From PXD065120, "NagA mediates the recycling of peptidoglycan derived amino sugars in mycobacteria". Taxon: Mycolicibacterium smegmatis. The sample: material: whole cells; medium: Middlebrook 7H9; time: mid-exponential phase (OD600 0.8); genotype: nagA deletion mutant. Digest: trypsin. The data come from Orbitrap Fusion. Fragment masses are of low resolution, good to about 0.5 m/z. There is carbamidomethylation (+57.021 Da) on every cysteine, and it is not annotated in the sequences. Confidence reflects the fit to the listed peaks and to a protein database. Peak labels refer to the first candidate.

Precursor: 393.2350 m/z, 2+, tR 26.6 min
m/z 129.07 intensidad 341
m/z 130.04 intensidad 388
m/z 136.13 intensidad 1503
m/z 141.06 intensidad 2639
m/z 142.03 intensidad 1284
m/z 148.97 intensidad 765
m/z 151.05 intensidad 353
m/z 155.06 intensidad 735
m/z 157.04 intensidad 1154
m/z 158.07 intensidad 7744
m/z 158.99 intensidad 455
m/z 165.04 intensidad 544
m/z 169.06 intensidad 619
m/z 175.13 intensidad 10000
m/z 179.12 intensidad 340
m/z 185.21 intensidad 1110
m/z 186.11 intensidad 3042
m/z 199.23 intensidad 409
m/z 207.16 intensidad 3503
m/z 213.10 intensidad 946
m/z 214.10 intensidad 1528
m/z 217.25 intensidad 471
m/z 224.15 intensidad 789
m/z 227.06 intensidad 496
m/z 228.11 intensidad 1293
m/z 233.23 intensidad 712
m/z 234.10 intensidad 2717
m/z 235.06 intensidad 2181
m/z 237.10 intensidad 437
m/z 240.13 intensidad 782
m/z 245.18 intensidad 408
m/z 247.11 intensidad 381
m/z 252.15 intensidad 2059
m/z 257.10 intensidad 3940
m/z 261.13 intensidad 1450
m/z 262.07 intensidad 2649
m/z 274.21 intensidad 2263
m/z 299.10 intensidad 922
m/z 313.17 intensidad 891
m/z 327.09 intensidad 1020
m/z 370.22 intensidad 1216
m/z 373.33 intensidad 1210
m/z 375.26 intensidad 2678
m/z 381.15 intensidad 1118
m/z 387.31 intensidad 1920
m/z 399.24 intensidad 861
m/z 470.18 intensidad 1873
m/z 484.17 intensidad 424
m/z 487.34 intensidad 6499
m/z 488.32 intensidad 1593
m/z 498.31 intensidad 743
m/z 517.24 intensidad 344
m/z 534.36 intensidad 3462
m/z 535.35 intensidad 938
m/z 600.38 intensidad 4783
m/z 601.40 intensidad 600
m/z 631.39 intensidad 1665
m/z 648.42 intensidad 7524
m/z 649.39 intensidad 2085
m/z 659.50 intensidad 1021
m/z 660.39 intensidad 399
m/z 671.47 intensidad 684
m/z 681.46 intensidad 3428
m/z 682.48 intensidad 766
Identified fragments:
* 175.13 = y_1
* 158.07 = a_2
* 487.34 = y_4
* 600.38 = y_5
* 186.11 = b_2
* 274.21 = y_2
* 488.32 = y_4 M+1
* 373.33 = y_3
* 157.04 = y_1-H2O
* 299.10 = b_3
* 671.47 = y_6
* 169.06 = b_2-NH3
* 601.40 = y_5 M+1
Ranking:
#1 NAINVVR: high
Chemical formula: C33H60N12O10
Calculated mass: 784.4555 Da
Matched intensity: 36%
Bond coverage: 6 of 6
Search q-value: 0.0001
Species: Mycolicibacterium smegmatis
Measured neutral mass: 784.455 Da
Order not fixed by the main ion series: none